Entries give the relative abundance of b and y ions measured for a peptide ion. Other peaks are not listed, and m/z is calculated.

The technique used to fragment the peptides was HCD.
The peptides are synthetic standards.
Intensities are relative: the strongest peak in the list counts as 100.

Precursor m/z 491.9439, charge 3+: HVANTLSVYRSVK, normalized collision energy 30
- 147.1128 ... 17 y1
- 237.1346 ... 34 b2
- 262.1348 ... 2 b5^2
- 308.1717 ... 6 b3
- 318.6768 ... 2 b6^2
- 326.6925 ... 4 y5^2
- 333.2133 ... 1 y3
- 362.1928 ... 7 b7^2
- 376.2267 ... 5 y6^2
- 419.7427 ... 18 y7^2
- 422.2146 ... 15 b4
- 476.2847 ... 4 y8^2
- 489.3144 ... 4 y4
- 523.2623 ... 64 b5
- 526.8086 ... 2 y9^2
- 571.3093 ... 4 b10^2
- 583.8300 ... 4 y10^2
- 614.8253 ... 10 b11^2
- 619.3486 ... 33 y11^2
- 636.3464 ... 9 b6
- 652.3777 ... 33 y5
- 664.3595 ... 10 b12^2
- 668.8828 ... 17 y12^2
- 751.4461 ... 22 y6
- 822.4468 ... 4 b8
- 838.4781 ... 100 y7
- 951.5622 ... 7 y8
- 1052.6099 ... 2 y9

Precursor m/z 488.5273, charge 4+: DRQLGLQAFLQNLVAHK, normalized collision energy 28
- 147.1128 ... 5 y1
- 257.1426 ... 1 b4^2
- 272.1353 ... 2 b2
- 284.1717 ... 8 y2
- 285.6534 ... 14 b5^2
- 341.2057 ... 1 y6^2
- 342.1954 ... 12 b6^2
- 355.2088 ... 14 y3
- 357.2100 ... 4 y9^3
- 380.8890 ... 2 y10^3
- 400.1939 ... 20 b3
- 405.2350 ... 8 y7^2
- 406.2247 ... 10 b7^2
- 423.5752 ... 5 y11^3
- 441.7432 ... 7 b8^2
- 454.2773 ... 16 y4
- 461.2699 ... 3 y12^3
- 461.7771 ... 22 y8^2
- 513.2780 ... 11 b4
- 515.2775 ... 1 b9^2
- 535.3113 ... 38 y9^2
- 567.3613 ... 5 y5
- 570.2994 ... 100 b5
- 570.8298 ... 77 y10^2
- 634.8591 ... 35 y11^2
- 681.4042 ... 13 y6
- 683.3835 ... 39 b6
- 691.4012 ... 5 y12^2
- 692.8702 ... 2 b12^2
- 719.9119 ... 6 y13^2
- 809.4628 ... 12 y7
- 811.4421 ... 6 b7
- 882.4792 ... 4 b8
- 922.5469 ... 7 y8
- 1029.5476 ... 1 b9
- 1069.6152 ... 3 y9
- 1140.6523 ... 1 y10

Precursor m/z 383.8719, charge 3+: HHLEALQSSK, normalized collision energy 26
- 147.1128 ... 70 y1
- 234.1448 ... 34 y2
- 259.1295 ... 51 b4^2
- 275.1251 ... 84 b2
- 281.6634 ... 8 y5^2
- 294.6481 ... 45 b5^2
- 321.1768 ... 66 y3
- 388.2092 ... 25 b3
- 449.2354 ... 66 y4
- 517.2518 ... 39 b4
- 562.3195 ... 32 y5
- 588.2889 ... 100 b5
- 633.3566 ... 51 y6
- 701.3729 ... 13 b6
- 762.3992 ... 9 y7

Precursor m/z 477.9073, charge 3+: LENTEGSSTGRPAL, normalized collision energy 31
- 132.1019 ... 9 y1
- 203.1390 ... 2 y2
- 243.1339 ... 41 b2
- 300.1918 ... 17 y3
- 307.6847 ... 9 y6^2
- 357.1768 ... 3 b3
- 456.2929 ... 4 y4
- 513.3143 ... 100 y5
- 614.3621 ... 64 y6
- 644.2886 ... 5 b6
- 701.3940 ... 47 y7
- 788.4261 ... 7 y8
- 845.4476 ... 13 y9

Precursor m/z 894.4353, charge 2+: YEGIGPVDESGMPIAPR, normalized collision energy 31
- 175.1190 ... 4 y1
- 272.1717 ... 23 y2
- 293.1132 ... 35 b2
- 343.2088 ... 18 y3
- 350.1347 ... 64 b3
- 456.2929 ... 2 y4
- 463.2187 ... 2 b4
- 520.2402 ... 2 b5
- 553.3456 ... 51 y5
- 634.8188 ... 12 y12^2
- 663.3295 ... 7 y13^2
- 684.3862 ... 5 y6
- 719.8716 ... 2 y14^2
- 741.4076 ... 22 y7
- 748.3823 ... 2 y15^2
- 828.4396 ... 32 y8
- 957.4822 ... 31 y9
- 1072.5092 ... 51 y10
- 1171.5776 ... 11 y11
- 1268.6304 ... 55 y12
- 1325.6519 ... 100 y13
- 1438.7358 ... 3 y14
- 1495.7573 ... 11 y15

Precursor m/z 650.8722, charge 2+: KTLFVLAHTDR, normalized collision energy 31
- 175.1190 ... 95 y1
- 230.1499 ... 16 b2
- 391.1936 ... 30 y3
- 479.7589 ... 6 y8^2
- 528.2525 ... 28 y4
- 536.3009 ... 32 y9^2
- 586.8248 ... 22 y10^2
- 589.3708 ... 10 b5
- 599.2896 ... 63 y5
- 702.4549 ... 8 b6
- 712.3737 ... 100 y6
- 811.4421 ... 74 y7
- 958.5105 ... 96 y8
- 1071.5946 ... 70 y9
- 1126.6255 ... 9 b10
- 1172.6422 ... 55 y10

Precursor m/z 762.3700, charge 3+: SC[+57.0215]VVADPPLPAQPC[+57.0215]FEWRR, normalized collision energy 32
- 175.1190 ... 5 y1
- 248.0699 ... 19 b2
- 347.1384 ... 16 b3
- 446.2068 ... 4 b4
- 517.2994 ... 1 y3
- 525.7505 ... 1 y7^2
- 589.7798 ... 1 y8^2
- 632.2708 ... 1 b6
- 673.8248 ... 5 y10^2
- 730.3668 ... 2 y11^2
- 778.8932 ... 6 y12^2
- 827.4196 ... 100 y13^2
- 884.9330 ... 1 y14^2
- 920.4516 ... 2 y15^2
- 969.9858 ... 3 y16^2
- 1019.5200 ... 2 y17^2
- 1050.4938 ... 1 y7
- 1346.6422 ... 1 y10

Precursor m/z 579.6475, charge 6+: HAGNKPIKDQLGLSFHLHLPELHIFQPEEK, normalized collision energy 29
- 147.1128 ... 96 y1
- 209.1033 ... 74 b2
- 240.1380 ... 24 b7^3
- 254.6350 ... 9 b5^2
- 266.1248 ... 16 b3
- 276.1554 ... 43 y2
- 359.7034 ... 20 b7^2
- 380.1677 ... 25 b4
- 423.7509 ... 15 b8^2
- 458.2614 ... 11 b13^3
- 481.2643 ... 20 b9^2
- 502.2508 ... 100 y4
- 508.2627 ... 41 b5
- 514.2640 ... 49 y8^2
- 536.2949 ... 25 b15^3
- 539.6192 ... 14 y13^3
- 545.2936 ... 43 b10^2
- 570.8060 ... 64 y9^2
- 577.3139 ... 35 y14^3
- 581.9811 ... 25 b16^3
- 601.8356 ... 24 b11^2
- 619.6758 ... 12 b17^3
- 623.0002 ... 14 y15^3
- 630.3464 ... 43 b12^2
- 665.3621 ... 56 b18^3
- 672.0230 ... 14 y16^3
- 683.8537 ... 71 y11^2
- 701.0337 ... 46 y17^3
- 703.0568 ... 35 b19^3
- 718.3995 ... 18 b7
- 730.4044 ... 14 b14^2
- 740.3958 ... 29 y12^2
- 757.7355 ... 77 y19^3
- 777.3777 ... 76 y6
- 795.4302 ... 29 y20^3
- 803.9387 ... 22 b15^2
- 808.9252 ... 22 y13^2
- 865.4672 ... 34 y14^2
- 872.4681 ... 18 b16^2
- 890.4618 ... 64 y7

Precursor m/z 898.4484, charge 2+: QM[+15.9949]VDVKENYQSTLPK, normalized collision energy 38
- 147.1128 ... 28 y1
- 244.1656 ... 100 y2
- 276.1013 ... 15 b2
- 357.2496 ... 10 y3
- 490.1966 ... 7 b4
- 950.4942 ... 7 y8
- 1207.6317 ... 7 y10

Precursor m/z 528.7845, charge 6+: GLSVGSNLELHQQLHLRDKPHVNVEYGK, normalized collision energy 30
- 147.1128 ... 56 y1
- 171.1128 ... 100 b2
- 204.1343 ... 29 y2
- 258.1448 ... 32 b3
- 367.1976 ... 43 y3
- 496.2402 ... 20 y4
- 501.2667 ... 13 b6
- 521.7695 ... 12 y9^2
- 576.3127 ... 26 b16^3
- 585.8170 ... 33 y10^2
- 595.3086 ... 25 y5
- 615.3097 ... 46 b7
- 618.3226 ... 38 b12^2
- 645.0182 ... 18 y16^3
- 687.7045 ... 24 y17^3
- 709.3515 ... 31 y6
- 733.3907 ... 50 y18^3
- 771.0854 ... 23 y19^3
- 808.4199 ... 25 y7
- 814.0997 ... 21 y20^3